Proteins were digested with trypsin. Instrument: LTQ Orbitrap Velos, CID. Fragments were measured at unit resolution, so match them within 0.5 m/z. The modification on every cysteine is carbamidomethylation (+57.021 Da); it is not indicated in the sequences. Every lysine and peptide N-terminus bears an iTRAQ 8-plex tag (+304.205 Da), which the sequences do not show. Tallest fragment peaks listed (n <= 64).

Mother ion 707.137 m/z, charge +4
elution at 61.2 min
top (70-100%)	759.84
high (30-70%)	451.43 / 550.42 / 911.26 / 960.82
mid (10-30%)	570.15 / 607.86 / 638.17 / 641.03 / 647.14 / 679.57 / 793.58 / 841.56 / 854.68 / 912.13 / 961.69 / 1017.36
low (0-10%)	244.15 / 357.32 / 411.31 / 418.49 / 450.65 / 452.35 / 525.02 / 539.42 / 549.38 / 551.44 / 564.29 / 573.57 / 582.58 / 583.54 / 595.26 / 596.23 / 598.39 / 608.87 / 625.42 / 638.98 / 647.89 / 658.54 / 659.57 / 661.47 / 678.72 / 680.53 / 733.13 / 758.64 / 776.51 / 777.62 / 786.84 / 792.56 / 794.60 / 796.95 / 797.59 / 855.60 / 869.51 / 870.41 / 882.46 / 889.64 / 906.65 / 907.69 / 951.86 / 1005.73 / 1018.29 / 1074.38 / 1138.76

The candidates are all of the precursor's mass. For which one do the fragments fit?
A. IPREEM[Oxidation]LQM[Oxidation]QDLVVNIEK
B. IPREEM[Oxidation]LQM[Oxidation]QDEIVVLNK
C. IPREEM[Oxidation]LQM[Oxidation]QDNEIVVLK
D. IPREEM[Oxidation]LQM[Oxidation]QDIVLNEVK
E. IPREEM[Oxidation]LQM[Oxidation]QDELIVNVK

The answer is D, IPREEM[Oxidation]LQM[Oxidation]QDIVLNEVK. Totals of matched b and y ions: 11 for A, 10 for B, 9 for C, 17 for D and 9 for E.

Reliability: 99%
Fragment annotation: 451.43 y1, 550.42 y2, 679.57 y3, 793.58 y4, 906.65 y5, 1005.73 y6, 418.49 b1, 733.13 b9(2+), 796.95 b10(2+), 854.68 b11(2+), 911.26 b12(2+), 960.82 b13(2+), 1017.36 b14(2+), 1074.38 b15(2+), 1138.76 b16(2+), 661.47 y3-18, 776.51 y4-17, 889.64 y5-17, 452.35 y1 M+1, 551.44 y2 M+1, 680.53 y3 M+1, 794.60 y4 M+1, 907.69 y5 M+1